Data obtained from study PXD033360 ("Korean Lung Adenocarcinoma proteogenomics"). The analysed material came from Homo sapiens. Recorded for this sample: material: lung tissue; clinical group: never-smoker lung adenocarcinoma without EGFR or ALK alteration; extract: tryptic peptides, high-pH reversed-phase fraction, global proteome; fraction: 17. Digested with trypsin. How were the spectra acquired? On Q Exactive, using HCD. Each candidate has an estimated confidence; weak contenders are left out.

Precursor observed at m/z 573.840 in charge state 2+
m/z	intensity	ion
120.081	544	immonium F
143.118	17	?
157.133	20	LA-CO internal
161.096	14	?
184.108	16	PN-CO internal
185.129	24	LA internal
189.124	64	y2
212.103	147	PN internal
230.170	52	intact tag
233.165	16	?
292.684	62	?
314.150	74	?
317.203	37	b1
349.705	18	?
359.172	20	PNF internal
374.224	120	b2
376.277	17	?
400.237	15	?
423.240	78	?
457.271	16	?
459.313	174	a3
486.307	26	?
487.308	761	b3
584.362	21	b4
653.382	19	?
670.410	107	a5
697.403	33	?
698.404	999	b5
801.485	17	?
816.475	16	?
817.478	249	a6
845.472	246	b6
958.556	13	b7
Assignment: [TMT6plex]-SGLPNFLAV
P(correct): 99%
Alternative assignments: -
PTMs: a TMT 6/10/11-plex tag on the N-terminus
Chemical formula: C51[13C]4H88N11[15N]O14
Bond coverage: 7 of 8
From protein: Nicotinate phosphoribosyltransferase (NAPRT, Q6XQN6)
Species: Homo sapiens
Precursor neutral mass: 1145.665 Da
Order taken from the database: A8-V9